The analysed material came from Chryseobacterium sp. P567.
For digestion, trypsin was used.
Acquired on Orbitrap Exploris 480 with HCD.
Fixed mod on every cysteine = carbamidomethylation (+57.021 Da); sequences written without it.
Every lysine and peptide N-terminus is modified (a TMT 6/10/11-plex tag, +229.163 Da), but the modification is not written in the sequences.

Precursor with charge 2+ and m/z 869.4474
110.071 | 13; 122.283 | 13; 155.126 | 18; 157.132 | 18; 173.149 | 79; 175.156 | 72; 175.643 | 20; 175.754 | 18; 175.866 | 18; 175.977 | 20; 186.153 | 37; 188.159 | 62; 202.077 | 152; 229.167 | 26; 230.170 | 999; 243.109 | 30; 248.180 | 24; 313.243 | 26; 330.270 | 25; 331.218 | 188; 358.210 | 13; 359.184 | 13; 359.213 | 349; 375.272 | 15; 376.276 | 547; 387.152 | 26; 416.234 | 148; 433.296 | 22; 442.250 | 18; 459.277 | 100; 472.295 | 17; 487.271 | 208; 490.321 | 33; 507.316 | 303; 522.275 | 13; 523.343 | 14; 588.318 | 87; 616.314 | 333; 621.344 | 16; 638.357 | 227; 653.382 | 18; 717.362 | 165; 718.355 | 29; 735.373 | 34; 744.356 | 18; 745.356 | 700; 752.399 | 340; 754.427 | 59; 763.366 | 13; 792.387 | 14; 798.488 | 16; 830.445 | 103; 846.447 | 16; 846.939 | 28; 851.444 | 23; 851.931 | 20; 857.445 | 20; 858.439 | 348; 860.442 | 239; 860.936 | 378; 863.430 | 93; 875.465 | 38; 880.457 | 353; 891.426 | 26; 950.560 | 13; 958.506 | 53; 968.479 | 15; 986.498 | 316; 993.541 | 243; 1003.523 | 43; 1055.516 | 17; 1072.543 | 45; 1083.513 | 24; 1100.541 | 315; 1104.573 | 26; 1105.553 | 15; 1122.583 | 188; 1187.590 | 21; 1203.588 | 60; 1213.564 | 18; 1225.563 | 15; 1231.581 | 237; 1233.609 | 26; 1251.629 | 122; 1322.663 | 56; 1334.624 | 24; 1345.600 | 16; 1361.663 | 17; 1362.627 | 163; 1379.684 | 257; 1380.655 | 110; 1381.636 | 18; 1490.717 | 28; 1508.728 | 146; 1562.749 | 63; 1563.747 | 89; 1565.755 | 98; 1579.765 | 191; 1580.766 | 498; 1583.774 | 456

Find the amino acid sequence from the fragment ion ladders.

Precursor at m/z 869.4474 and 2+, hence neutral mass 1736.880 Da.

y-ion series, C-terminus onward, starting at 19.018 (water plus a proton):
y1 376.276: +357.258 = K(+229.16)
y2 507.316: +131.040 = M
y3 638.357: +131.041 = M
y4 752.399: +114.042 = N
y5 880.457: +128.058 = Q
y6 993.541: +113.084 = L/I
y7 1122.583: +129.042 = E
y8 1251.629: +129.046 = E
y9 1322.663: +71.034 = A
y10 1379.684: +57.021 = G
Delta mass, final y ion to intact peptide (MH+): 358.20 = E with the terminal +229.16

Series: b; read from: N-terminus; start: a proton (1.007):
b1 359.213: +358.206 = E with the terminal +229.16
b2 416.234: +57.021 = G
b3 487.271: +71.037 = A
b4 616.314: +129.043 = E
b5 745.356: +129.042 = E
b6 858.439: +113.083 = L/I
b7 986.498: +128.059 = Q
b8 1100.541: +114.043 = N
b9 1231.581: +131.040 = M
b10 1362.627: +131.046 = M
How far from the last b ion to MH+ minus water? 357.25 = K(+229.16)

The peptide comes out as EGAEEIQNMMK, calculated mass 1736.884 Da. The masses do not tell L from I, so that choice is not read from the ladders.

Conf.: confident
Explained peaks:
230.170 → intact tag
243.109 → internal-QN
331.218 → a1+
359.213 → b1+
376.276 → y1+
387.152 → internal-GAEE
416.234 → b2+
459.277 → a3+
487.271 → b3+
507.316 → y2+
588.318 → a4+
616.314 → b4+
638.357 → y3+
717.362 → a5+
735.373 → y4-NH3+
745.356 → b5+
752.399 → y4+
830.445 → a6+
858.439 → b6+
860.442 → p-H2O++
860.936 → p-NH3++
863.430 → y5-NH3+
880.457 → y5+
958.506 → a7+
986.498 → b7+
993.541 → y6+
1072.543 → a8+
1083.513 → b8-NH3+
1100.541 → b8+
1104.573 → y7-H2O+
1105.553 → y7-NH3+
1122.583 → y7+
1203.588 → a9+
1213.564 → b9-H2O+
1231.581 → b9+
1233.609 → y8-H2O+
1251.629 → y8+
1322.663 → y9+
1334.624 → a10+
1345.600 → b10-NH3+
1361.663 → y10-H2O+
1362.627 → b10+
1379.684 → y10+